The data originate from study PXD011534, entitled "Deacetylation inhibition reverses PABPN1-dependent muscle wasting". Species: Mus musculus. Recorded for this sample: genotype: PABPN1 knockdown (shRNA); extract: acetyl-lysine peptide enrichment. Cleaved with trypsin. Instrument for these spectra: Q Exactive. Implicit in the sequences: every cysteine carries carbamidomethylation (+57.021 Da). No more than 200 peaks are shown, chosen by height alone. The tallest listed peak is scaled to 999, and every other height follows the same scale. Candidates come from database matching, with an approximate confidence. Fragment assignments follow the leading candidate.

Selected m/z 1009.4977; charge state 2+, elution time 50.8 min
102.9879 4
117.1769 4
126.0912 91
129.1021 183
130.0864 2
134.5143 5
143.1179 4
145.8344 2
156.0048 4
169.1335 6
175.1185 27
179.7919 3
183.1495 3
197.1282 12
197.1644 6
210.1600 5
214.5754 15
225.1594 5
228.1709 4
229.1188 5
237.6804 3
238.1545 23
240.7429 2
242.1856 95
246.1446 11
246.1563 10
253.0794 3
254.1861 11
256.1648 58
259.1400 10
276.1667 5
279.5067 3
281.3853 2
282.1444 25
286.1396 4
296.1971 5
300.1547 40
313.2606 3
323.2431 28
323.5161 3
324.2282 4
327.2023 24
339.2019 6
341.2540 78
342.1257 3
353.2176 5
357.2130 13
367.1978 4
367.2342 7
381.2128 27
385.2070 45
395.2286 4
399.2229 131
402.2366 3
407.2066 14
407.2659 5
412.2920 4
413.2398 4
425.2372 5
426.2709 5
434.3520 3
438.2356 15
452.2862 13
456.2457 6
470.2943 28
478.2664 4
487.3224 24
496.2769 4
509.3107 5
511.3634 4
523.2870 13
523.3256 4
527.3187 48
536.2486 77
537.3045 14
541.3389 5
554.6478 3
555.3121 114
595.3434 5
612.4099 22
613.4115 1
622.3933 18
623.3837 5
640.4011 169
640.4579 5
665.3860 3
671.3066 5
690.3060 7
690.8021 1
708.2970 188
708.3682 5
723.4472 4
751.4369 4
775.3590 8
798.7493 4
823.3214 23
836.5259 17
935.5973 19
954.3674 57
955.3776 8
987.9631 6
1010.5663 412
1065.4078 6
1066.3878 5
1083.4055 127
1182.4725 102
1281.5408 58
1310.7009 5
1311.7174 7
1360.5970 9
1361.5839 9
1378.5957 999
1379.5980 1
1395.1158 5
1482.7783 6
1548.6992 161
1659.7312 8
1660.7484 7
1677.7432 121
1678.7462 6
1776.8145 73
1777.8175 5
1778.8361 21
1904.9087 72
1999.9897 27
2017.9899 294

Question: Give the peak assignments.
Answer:
m/z 175.1185: y1 +R
m/z 276.1667: y2 +T
m/z 407.2066: y3 +M
m/z 536.2486: y4 +E
m/z 708.2970: y6 +GD
m/z 823.3214: y7 +D
m/z 954.3674: y8 +M
m/z 1083.4055: y9 +E
m/z 1182.4725: y10 +V
m/z 1281.5408: y11 +V
m/z 1378.5957: y12 +P
m/z 1548.6992: y13 +K[Acetyl]
m/z 1677.7432: y14 +E
m/z 1776.8145: y15 +V
m/z 1904.9087: y16 +K
m/z 242.1856: b2 +IK
m/z 341.2540: b3 +V
m/z 470.2943: b4 +E
m/z 640.4011: b5 +K[Acetyl]
m/z 836.5259: b7 +PV
m/z 935.5973: b8 +V
m/z 1310.7009: b11 +EMD
m/z 259.1400: y2-NH3
m/z 1066.3878: y9-NH3
m/z 1659.7312: y14-H2O
m/z 225.1594: b2-NH3
m/z 323.2431: b3-H2O
m/z 324.2282: b3-NH3
m/z 452.2862: b4-H2O
m/z 622.3933: b5-H2O
m/z 313.2606: a3
m/z 612.4099: a5
m/z 2017.9899: precursor
m/z 169.1335: internal PV-CO
m/z 197.1282: internal PV
m/z 228.1709: internal KV
m/z 229.1188: internal VE
m/z 282.1444: internal EK[Acetyl]-H2O
m/z 296.1971: internal PVV
m/z 300.1547: internal EK[Acetyl]
m/z 339.2019: internal KVE-H2O
m/z 357.2130: internal KVE
m/z 367.2342: internal K[Acetyl]PV
m/z 381.2128: internal VEK[Acetyl]-H2O
m/z 399.2229: internal VEK[Acetyl]
m/z 425.2372: internal PVVE
m/z 496.2769: internal VEK[Acetyl]P
m/z 527.3187: internal KVEK[Acetyl]
m/z 671.3066: internal PVVEMD
m/z 126.0912: imm(K(ac)-NH3)
m/z 143.1179: imm(K(ac))
m/z 613.4115: a5 13C
m/z 955.3776: y8 13C
m/z 1379.5980: y12 13C
m/z 1660.7484: y14-H2O 13C
m/z 1678.7462: y14 13C
m/z 1777.8175: y15 13C

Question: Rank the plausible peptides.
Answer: {"IKVEK[Acetyl]PVVEMDGDEMTR": "99%"}